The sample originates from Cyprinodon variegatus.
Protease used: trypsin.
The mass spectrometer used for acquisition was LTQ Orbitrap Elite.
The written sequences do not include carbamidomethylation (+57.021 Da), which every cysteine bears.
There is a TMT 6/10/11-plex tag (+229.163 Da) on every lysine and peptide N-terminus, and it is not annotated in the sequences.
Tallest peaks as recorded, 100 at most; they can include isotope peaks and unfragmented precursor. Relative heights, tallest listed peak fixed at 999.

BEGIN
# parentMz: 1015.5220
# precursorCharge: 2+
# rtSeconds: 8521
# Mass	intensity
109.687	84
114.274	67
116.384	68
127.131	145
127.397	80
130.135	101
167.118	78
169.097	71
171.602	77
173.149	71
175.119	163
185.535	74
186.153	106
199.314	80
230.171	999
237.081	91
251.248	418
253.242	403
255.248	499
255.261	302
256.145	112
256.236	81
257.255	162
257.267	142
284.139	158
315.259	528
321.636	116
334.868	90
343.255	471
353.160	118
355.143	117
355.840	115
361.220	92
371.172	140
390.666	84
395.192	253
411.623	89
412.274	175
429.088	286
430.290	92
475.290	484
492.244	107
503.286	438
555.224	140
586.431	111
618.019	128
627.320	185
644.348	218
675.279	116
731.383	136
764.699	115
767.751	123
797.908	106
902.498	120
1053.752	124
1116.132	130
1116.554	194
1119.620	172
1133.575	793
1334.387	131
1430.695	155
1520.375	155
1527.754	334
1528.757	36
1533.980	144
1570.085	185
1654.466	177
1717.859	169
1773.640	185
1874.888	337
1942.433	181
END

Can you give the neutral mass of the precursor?
Computed: 2029.029 Da. Method: (m/z − 1.00728) × 2.

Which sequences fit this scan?
LCPPAEPGTFSPWSVR
Certainty: 99%
Alternative assignments: nothing close

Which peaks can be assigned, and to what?
y1 = 175.119; y3 = 361.220; y5 = 644.348; y6 = 731.383; y10 = 1133.575; y13 = 1430.695; y14 = 1527.754; b1 = 343.255; b2 = 503.286; y5-NH3 = 627.320; y10-NH3 = 1116.554; a1 = 315.259; a2 = 475.290; int(SPW-H2O) = 353.160; int(CPP) = 355.143; int(SPW) = 371.172; int(PPAE) = 395.192; int(PPAEP) = 492.244; tag ion = 230.171; reporter ion = 127.131; reporter ion = 130.135; y14 isotope = 1528.757

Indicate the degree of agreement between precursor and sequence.
From the calculated m/z, 1015.5220, an error of 0.0 ppm follows.